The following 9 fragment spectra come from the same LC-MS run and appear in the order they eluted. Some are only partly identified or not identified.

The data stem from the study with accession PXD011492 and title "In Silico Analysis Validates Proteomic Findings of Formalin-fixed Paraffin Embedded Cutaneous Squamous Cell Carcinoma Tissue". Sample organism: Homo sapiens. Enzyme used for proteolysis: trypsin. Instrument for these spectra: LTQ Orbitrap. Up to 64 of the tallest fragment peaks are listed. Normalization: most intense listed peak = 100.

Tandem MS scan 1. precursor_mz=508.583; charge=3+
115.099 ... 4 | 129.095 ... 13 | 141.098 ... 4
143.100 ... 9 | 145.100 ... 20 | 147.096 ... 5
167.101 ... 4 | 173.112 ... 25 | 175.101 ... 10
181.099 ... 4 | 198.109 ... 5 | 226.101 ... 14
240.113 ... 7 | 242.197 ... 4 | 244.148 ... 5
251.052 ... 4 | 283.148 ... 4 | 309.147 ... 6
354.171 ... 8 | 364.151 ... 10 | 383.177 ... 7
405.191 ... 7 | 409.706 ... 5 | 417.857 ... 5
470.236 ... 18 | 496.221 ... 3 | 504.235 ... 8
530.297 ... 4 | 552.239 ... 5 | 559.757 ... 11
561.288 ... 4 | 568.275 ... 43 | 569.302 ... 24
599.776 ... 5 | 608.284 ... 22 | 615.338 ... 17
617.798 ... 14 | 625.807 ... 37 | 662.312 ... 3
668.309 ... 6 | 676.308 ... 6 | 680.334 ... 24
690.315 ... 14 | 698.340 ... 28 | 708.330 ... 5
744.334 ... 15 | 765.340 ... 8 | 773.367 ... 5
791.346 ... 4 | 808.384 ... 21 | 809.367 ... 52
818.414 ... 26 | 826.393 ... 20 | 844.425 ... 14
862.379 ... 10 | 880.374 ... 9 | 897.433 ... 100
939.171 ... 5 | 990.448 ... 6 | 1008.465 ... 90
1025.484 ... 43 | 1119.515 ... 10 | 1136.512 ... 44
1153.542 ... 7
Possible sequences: {"TATPQQAQEVH[Carbamidomethyl]EK": "60%", "TATPQQAQEVHE[Carbamidomethyl]K": "10%", "TATPQQAQEVHEK[Carbamidomethyl]": "5%"}
Peaks accounted for, taking the likeliest candidate:
  897.433 y7
  1008.465 y8-NH3
  809.367 b8-NH3
  1136.512 y9-NH3
  568.275 y9-H2O²⁺
  1025.484 y8
  625.807 y10²⁺
  698.340 b7
  680.334 b7-H2O
  569.302 y4
  808.384 b8-H2O
  826.393 b8
  145.100 a2
  470.236 y3
  354.171 internal PQQ
  504.235 y8-H2O²⁺
  1153.542 y9
  405.191 y6-NH3²⁺
  552.239 internal EVH[Carbamidomethyl]E

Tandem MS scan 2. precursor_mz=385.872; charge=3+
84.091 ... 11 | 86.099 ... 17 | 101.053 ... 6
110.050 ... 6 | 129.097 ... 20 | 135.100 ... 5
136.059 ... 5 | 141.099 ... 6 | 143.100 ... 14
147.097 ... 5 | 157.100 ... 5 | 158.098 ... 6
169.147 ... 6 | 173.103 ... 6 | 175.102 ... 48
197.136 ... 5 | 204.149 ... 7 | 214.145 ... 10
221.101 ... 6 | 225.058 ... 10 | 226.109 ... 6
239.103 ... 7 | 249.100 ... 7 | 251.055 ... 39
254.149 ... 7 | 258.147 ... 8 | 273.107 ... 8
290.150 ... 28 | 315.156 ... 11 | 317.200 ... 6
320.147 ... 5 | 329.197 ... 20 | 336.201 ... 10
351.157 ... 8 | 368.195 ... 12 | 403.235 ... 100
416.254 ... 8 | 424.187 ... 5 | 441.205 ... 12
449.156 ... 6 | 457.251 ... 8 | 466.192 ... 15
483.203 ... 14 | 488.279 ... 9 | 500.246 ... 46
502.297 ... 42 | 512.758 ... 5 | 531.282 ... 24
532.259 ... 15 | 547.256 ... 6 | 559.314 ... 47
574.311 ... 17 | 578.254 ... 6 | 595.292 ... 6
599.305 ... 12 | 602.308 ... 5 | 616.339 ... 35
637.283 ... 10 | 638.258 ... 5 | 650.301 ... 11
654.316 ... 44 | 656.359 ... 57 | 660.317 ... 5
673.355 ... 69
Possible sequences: unassigned

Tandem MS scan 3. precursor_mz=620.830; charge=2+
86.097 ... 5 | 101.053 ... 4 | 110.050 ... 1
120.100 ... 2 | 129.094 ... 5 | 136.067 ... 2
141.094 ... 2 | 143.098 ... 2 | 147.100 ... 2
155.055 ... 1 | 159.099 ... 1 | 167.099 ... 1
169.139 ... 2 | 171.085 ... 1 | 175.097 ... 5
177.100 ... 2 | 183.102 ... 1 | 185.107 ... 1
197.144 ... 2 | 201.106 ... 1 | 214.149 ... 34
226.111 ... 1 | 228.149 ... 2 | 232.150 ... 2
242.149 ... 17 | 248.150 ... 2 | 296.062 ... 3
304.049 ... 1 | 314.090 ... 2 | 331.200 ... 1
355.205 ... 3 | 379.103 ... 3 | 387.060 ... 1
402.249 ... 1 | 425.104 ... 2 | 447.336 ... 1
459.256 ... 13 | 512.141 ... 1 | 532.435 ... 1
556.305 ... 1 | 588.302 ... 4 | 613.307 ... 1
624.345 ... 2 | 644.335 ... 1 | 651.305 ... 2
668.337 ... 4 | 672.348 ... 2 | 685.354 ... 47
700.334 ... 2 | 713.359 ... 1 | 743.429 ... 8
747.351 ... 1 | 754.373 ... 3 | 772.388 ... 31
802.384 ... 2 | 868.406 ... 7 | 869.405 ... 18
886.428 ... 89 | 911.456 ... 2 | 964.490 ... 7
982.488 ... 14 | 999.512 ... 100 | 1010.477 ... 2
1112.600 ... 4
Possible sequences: not identified

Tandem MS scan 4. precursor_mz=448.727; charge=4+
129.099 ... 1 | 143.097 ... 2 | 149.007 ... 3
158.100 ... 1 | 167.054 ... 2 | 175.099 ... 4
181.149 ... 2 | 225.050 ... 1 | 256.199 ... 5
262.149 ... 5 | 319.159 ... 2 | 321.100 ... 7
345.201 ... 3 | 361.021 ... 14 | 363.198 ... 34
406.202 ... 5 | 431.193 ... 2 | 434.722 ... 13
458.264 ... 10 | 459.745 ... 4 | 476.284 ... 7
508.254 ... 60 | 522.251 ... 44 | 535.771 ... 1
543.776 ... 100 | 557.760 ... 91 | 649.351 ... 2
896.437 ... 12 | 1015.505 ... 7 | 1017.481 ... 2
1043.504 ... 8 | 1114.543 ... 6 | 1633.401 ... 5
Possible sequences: unassigned

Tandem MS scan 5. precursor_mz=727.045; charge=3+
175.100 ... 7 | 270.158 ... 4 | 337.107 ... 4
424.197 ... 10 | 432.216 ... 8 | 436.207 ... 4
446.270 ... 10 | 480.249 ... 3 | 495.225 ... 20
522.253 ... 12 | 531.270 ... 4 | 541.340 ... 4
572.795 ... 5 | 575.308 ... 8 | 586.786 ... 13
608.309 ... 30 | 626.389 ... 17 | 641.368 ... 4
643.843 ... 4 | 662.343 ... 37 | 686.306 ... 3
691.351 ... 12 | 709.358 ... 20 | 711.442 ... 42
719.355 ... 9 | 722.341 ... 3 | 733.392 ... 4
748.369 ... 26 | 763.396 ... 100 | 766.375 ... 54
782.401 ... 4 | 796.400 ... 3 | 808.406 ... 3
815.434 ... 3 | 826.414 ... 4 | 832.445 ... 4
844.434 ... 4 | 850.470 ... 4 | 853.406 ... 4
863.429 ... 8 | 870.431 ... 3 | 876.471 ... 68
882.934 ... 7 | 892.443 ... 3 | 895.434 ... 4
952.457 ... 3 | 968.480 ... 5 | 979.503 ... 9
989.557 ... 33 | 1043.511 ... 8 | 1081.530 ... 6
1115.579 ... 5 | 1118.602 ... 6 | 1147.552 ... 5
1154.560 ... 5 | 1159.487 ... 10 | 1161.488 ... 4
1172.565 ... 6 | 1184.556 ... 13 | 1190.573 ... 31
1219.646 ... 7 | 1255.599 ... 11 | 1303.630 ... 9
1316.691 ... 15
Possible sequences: {"[Carbamidomethyl]-ASAHAITGPPTELITSEVTAR": "45%", "ASAH[Carbamidomethyl]AITGPPTELITSEVTAR": "25%"}
Peaks accounted for, taking the likeliest candidate:
  763.396 y7
  876.471 y8
  766.375 b8
  662.343 y6
  989.557 y9
  1190.573 b12
  608.309 b6
  748.369 b8-H2O
  495.225 b5
  709.358 b7
  1316.691 y12
  586.786 b12-H2O²⁺
  691.351 b7-H2O
  446.270 y4
  424.197 b4
  863.429 b9
  432.216 b9²⁺
  1043.511 b11-H2O
  575.308 y5
  1219.646 y11
  1172.565 b12-H2O
  1118.602 y10
  531.270 b11²⁺

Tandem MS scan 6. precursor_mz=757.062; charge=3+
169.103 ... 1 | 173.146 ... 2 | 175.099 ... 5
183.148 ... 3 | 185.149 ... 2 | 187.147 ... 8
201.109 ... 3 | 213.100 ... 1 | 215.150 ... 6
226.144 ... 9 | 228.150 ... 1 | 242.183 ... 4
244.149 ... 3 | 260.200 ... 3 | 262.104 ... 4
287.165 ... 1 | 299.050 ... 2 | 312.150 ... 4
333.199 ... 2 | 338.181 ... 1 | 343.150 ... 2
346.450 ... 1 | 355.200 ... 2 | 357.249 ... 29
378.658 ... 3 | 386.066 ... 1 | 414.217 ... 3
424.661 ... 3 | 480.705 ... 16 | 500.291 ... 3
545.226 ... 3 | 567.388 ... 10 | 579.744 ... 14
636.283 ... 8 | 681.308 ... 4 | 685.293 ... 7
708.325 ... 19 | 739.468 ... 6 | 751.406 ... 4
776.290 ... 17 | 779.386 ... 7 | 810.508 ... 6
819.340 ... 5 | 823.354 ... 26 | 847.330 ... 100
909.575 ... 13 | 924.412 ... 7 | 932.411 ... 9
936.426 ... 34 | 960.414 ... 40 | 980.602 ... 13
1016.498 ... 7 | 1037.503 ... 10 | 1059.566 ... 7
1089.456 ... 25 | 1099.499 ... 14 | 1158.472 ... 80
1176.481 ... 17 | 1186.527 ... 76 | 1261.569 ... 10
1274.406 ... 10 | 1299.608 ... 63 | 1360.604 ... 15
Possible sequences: {"[Carbamidomethyl]-RGTDEC[Carbamidomethyl]AIESIAVAATPIPKL": "65%", "RGTDE[Carbamidomethyl]C[Carbamidomethyl]AIESIAVAATPIPKL": "5%"}
Peaks accounted for, taking the likeliest candidate:
  847.330 b7
  1158.472 b10-H2O
  960.414 b8
  357.249 y3
  1089.456 b9
  1176.481 b10
  776.290 b6
  480.705 b8²⁺
  1360.604 b12
  579.744 b10-H2O²⁺
  909.575 y9
  980.602 y10
  567.388 y5
  636.283 b11-H2O²⁺
  739.468 y7
  810.508 y8
  819.340 a7
  751.406 prec-NH3³⁺
  242.183 y2-H2O
  545.226 b9²⁺
  260.200 y2

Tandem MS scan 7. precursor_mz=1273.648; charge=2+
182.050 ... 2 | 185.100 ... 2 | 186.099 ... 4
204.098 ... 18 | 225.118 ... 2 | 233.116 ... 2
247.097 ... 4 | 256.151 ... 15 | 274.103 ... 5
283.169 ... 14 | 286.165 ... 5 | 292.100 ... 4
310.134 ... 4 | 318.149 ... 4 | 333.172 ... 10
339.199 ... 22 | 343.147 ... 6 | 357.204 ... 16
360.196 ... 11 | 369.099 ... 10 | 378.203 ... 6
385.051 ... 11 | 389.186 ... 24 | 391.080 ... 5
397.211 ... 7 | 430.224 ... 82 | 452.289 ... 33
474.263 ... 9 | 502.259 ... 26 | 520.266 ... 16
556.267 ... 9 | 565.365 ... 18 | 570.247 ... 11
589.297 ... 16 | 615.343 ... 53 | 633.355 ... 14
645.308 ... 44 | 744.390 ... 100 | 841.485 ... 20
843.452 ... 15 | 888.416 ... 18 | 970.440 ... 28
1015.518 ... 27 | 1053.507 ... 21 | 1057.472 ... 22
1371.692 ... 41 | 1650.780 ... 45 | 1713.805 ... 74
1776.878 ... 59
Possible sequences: {"YTIAALLSPYSYSTTAVVTNPK[Carbamidomethyl]E": "25%", "YTIAALLSPYSYSTTAVVTNPKE[Carbamidomethyl]": "15%"}
Peaks accounted for, taking the likeliest candidate:
  744.390 y6
  430.224 y3
  1713.805 y15
  615.343 b6-H2O
  645.308 y5
  1015.518 y9
  502.259 b5-H2O
  520.266 b5
  843.452 y7
  633.355 b6
  360.196 b3-H2O
  333.172 y2
  378.203 b3

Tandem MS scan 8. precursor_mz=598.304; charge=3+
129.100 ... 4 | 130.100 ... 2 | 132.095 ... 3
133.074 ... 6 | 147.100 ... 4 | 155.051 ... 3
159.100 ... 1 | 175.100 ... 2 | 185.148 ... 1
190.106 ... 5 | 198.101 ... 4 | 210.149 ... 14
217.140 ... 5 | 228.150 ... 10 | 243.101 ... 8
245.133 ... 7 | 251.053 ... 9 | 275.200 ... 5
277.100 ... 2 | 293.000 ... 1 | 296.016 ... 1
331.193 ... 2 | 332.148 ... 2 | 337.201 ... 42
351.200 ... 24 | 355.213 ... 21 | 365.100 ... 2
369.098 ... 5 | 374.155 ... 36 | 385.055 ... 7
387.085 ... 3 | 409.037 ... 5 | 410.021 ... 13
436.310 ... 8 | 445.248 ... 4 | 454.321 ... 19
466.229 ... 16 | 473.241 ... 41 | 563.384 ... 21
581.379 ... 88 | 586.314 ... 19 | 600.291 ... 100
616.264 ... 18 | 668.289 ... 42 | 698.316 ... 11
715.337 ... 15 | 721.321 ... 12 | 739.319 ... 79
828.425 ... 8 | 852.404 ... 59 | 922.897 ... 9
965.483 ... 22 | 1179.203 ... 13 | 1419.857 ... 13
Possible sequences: {"[Carbamidomethyl]-GQPFEVLIIASDDGFK": "70%"}
Peaks accounted for:
  739.319 y7
  852.404 y8
  668.289 y6
  351.200 y3
  965.483 y9
  616.264 b5
  466.229 y4
  715.337 b6
  721.321 y7-H2O
  698.316 b6-NH3
  828.425 b7
  129.100 y1-H2O

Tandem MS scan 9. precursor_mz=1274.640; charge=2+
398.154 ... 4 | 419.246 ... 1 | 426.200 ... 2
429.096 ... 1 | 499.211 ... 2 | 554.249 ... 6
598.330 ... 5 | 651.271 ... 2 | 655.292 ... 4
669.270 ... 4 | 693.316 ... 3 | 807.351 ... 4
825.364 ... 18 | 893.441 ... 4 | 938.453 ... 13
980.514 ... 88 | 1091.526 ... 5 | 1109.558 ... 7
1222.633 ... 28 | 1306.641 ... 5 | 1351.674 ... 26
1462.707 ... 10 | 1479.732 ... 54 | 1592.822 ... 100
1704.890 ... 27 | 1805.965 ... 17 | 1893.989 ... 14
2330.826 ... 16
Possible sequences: {"[Carbamidomethyl]-VPGDQTSTIIQELEPGVEYFIR": "25%", "VPGD[Carbamidomethyl]QTSTIIQELEPGVEYFIR": "5%"}
Peaks accounted for, taking the likeliest candidate:
  1592.822 y13
  980.514 y8
  1479.732 y12
  1222.633 y10
  1351.674 y11
  825.364 b8-H2O
  1893.989 y16
  938.453 b9-H2O
  1462.707 y12-NH3
  1109.558 y9
  554.249 b5
  598.330 y4
  1091.526 y9-H2O
  655.292 b6
  693.316 internal PGVEYF
  499.211 internal PGDQT
  426.200 b4